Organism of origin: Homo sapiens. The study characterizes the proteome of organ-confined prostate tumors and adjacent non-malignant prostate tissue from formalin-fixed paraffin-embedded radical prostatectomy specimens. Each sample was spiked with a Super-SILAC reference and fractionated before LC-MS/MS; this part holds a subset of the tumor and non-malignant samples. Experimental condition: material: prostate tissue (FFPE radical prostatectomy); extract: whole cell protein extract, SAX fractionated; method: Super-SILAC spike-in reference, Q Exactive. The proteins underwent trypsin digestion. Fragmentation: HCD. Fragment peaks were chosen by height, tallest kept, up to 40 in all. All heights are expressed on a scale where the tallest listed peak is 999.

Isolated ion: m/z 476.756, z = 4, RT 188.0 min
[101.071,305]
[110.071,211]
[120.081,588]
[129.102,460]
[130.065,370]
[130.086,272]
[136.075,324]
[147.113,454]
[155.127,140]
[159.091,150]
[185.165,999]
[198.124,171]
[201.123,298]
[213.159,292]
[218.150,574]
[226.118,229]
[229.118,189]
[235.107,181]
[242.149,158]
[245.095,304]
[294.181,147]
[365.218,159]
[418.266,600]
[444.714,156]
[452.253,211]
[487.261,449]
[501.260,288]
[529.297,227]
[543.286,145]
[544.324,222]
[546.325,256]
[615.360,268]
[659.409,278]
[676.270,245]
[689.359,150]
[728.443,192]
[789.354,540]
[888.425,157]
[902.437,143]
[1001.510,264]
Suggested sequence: VLDFEHFLPM[Oxidation]LQTVAK [99%]
Modified residues: oxidation on M10
Intensity explained: 64%
Cleavages seen: 8 of 15
Protein: Myosin light polypeptide 6 (MYL6, P60660)
Residues whose order the peaks leave open: V1-L2, D3-F7, P9-M10, T13-V14
Marked peaks: 101.071 is imm Q, 110.071 is imm H, 120.081 is imm F, 129.102 is y1-H2O, 130.086 is y1-NH3, 147.113 is y1, 185.165 is a2, 201.123 is y2-NH3, 213.159 is b2, 218.150 is y2, 229.118 is int(LD), 242.149 is int(LQ), 245.095 is int(PM[Oxidation]), 418.266 is y4, 444.714 is b7^2+, 452.253 is y8^2+, 501.260 is b8^2+, 529.297 is y5-NH3, 546.325 is y5, 659.409 is y6, 888.425 is b7, 1001.510 is b8